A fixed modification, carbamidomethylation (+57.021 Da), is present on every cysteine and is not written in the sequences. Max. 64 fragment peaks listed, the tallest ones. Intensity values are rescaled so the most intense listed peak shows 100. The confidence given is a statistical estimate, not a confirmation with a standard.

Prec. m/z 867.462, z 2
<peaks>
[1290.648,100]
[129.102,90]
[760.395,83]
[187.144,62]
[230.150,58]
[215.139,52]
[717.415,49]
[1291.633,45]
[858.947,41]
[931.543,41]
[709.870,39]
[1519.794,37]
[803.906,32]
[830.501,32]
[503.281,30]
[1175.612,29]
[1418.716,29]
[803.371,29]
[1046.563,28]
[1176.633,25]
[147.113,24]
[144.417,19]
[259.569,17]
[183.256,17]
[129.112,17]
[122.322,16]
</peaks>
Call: TLTKDEDTLTLDQLK
Est. probability: 99%
Modifications: none; Formula: C74H128N18O29; Calculated mass: 1732.9095 Da; Explained intensity: 82%; Bond coverage: 10 of 14; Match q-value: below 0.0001; Protein: Component of the GerA germination receptor (BATR1942_14445, A0ABN3ZDU7); Residues: 60-74; Neutral mass: 1732.909 Da; Residues whose order the peaks leave open: T1-L2, T10-L11, D12-L14
Identified fragments: 147.113 [y1], 503.281 [y4], 717.415 [y6], 830.501 [y7], 931.543 [y8], 1046.563 [y9], 1175.612 [y10], 1290.648 [y11], 1418.716 [y12], 709.870 [y12(2+)], 1519.794 [y13], 760.395 [y13(2+)], 215.139 [b2], 803.371 [b7], 129.102 [y1-H2O], 187.144 [a2], 858.947 [p-NH3(2+)], 230.150 [int. TK]

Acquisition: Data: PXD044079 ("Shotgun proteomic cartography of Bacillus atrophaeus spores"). The sample was prepared from Bacillus atrophaeus ATCC 9372. Digest: trypsin. Spectra from Q Exactive HF.